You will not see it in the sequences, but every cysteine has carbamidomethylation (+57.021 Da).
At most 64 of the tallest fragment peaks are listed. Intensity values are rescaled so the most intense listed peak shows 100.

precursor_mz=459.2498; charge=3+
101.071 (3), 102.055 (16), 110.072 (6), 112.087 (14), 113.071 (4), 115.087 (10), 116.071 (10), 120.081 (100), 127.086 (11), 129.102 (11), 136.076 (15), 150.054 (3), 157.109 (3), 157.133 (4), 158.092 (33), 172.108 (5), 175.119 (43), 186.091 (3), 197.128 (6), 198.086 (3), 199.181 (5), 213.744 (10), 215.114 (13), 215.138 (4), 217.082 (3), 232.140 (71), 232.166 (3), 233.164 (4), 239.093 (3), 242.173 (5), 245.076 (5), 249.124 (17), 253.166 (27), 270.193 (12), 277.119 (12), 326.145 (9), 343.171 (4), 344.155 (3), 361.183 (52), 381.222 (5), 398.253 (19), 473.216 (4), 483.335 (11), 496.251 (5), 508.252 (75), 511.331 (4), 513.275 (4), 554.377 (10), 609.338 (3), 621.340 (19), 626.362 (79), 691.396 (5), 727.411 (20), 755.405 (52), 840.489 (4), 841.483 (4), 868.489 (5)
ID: LRQLDELFEGR
Reliability: high, 99%
Mods: none
Theoretical neutral mass: 1374.7256 Da
Bonds covered: 9 of 10
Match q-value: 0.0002
Precursor neutral mass: 1374.728 Da
Assignments: 175.119 y1; 232.140 y2; 361.183 y3; 508.252 y4; 621.340 y5; 270.193 b2; 398.253 b3; 511.331 b4; 626.362 b5; 755.405 b6; 868.489 b7; 157.109 y1-H2O; 158.092 y1-NH3; 215.114 y2-NH3; 343.171 y3-H2O; 344.155 y3-NH3; 253.166 b2-NH3; 127.086 b2-NH3++; 381.222 b3-NH3; 609.338 b5-NH3; 727.411 a6; 840.489 a7; 217.082 DE-CO internal; 245.076 DE internal; 249.124 FE-CO internal; 277.119 FE internal; 513.275 RQLD internal; 101.071 Q immonium; 102.055 E immonium; 112.087 R-NH3 immonium; 120.081 F immonium

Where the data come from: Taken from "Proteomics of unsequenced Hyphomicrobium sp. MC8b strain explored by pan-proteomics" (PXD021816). Sample: Hyphomicrobium sp. MC8b. Recorded for this sample: strain: MC8b; material: cells; medium: mineral minimal medium; time: exponential phase; genome: PRJEB40967. Enzyme: trypsin. Tandem mass spectra were obtained on Q Exactive HF.